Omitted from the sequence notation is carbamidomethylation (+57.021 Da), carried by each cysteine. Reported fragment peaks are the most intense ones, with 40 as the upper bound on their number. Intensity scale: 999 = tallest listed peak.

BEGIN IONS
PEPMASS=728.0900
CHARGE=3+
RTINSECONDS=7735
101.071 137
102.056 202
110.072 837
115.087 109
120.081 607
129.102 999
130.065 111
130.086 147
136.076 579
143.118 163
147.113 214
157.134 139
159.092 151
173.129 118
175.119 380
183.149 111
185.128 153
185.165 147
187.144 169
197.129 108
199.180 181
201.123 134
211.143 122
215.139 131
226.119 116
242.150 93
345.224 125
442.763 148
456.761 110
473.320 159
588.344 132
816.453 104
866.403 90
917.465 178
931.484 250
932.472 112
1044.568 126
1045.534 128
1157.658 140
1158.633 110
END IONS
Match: KTKTENPLILIDEVDKIGR
Probability correct: 99%
Modifications: none
Mass error: +5.2 ppm
Cleavages seen: 8 of 18
From protein: Lon protease homolog, mitochondrial (LONP1, P36776)
Protein positions: 579-597
Observed mass: 2181.248 Da
Order not fixed by the main ion series: K1-L8, E13-D15, I17-G18
Explained peaks: 175.119 = y1 | 931.484 = y8 | 102.056 = E immonium | 473.320 = y4 | 1157.658 = y10 | 1044.568 = y9 | 345.224 = y3 | 456.761 = b8²⁺ | 816.453 = y7

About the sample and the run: Species sampled: Homo sapiens. Cells stimulated with interleukin 1-beta, fractionated into cytoplasmic protein fraction, digested for bottom-up proteomics; data-dependent acquisition on a Q Exactive orbitrap, MaxQuant label-free quantification. Sample details: material: primary fibroblasts; treatment: interleukin 1-beta; extract: cytoplasmic fraction; method: Q Exactive, data-dependent, label-free. The protease here was trypsin. Peptide fragmentation: HCD.